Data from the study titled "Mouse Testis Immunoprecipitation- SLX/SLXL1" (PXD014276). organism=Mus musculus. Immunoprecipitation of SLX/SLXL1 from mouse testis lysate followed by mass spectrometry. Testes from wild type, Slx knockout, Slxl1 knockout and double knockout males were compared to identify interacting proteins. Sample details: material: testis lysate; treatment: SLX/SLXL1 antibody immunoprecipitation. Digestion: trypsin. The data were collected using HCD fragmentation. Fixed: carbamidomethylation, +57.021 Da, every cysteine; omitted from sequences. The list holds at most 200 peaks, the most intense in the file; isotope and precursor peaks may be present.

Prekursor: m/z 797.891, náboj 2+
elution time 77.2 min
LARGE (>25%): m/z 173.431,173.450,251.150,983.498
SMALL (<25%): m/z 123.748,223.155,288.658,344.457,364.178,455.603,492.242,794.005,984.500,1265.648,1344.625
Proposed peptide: HLMTEPPMPEVSAR, 60%
Neutral mass: 1593.767 Da
Peak labels: 983.498 = y9 | 1344.625 = y12 | 251.150 = b2 | 364.178 = b3-H2O | 223.155 = a2 | 984.500 = y9 isotope